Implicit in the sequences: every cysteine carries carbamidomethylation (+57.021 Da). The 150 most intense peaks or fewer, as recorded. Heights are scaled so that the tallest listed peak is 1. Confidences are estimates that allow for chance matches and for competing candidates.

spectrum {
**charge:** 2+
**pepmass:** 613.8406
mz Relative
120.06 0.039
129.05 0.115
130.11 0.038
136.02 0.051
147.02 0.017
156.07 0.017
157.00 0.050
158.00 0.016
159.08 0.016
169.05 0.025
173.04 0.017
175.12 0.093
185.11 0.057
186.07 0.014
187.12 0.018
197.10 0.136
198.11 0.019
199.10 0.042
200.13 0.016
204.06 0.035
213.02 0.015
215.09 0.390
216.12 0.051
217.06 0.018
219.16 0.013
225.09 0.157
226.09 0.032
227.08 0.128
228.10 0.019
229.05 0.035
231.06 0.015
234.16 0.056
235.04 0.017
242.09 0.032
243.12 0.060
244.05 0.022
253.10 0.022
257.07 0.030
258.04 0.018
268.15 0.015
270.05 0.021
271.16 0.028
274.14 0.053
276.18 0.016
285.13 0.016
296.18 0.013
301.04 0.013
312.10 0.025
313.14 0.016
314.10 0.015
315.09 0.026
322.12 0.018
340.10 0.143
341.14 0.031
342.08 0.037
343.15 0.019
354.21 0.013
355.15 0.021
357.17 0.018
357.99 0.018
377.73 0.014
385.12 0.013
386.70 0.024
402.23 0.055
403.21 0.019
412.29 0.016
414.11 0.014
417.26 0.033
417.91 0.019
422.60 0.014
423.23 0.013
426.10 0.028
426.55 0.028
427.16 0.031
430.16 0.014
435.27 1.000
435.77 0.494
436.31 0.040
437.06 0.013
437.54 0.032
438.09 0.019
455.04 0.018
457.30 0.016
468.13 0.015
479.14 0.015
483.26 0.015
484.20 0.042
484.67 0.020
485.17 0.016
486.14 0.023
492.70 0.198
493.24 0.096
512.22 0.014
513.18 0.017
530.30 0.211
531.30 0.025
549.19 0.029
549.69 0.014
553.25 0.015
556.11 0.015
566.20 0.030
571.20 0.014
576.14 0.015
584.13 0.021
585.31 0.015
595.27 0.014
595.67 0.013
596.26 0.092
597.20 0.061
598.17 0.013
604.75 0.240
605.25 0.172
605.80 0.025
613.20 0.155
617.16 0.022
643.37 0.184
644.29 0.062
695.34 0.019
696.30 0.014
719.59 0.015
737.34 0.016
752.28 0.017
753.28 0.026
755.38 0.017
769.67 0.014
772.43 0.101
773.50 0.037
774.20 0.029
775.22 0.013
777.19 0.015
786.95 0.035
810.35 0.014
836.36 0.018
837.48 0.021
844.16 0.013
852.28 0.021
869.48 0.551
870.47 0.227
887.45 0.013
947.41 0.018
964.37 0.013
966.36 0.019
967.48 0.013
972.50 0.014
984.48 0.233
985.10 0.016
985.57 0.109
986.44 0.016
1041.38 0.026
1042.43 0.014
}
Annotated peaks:
* 435.27 = y7 2+
* 869.48 = y7
* 215.09 = a2
* 604.75 = parent-H2O 2+
* 984.48 = y8
* 870.47 = y7 isotope
* 530.30 = y4
* 492.70 = y8 2+
* 643.37 = y5
* 225.09 = b2-H2O
* 340.10 = b3-H2O
* 772.43 = y6
* 175.12 = y1
* 644.29 = y5 isotope
* 243.12 = b2
* 402.23 = y3
* 274.14 = y2
* 773.50 = y6 isotope
* 427.16 = a4
* 566.20 = b5-H2O
* 531.30 = y4 isotope
* 386.70 = y6 2+
* 584.13 = b5
* 403.21 = y3 isotope
Match: EIDPEIQKVR
Assignment confidence: 0.80
Runners-up: ELDPEIQKVR (0.15)
Mass alone cannot separate the I and L versions.

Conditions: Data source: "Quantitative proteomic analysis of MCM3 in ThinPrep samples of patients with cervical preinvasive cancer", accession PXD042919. Biological source: Homo sapiens. Sample details: material: cervical cytology cells (ThinPrep liquid-based sample); method: Orbitrap Fusion Lumos, DDA. The digest was prepared with trypsin. Expect fragment mass errors of up to 0.5 m/z.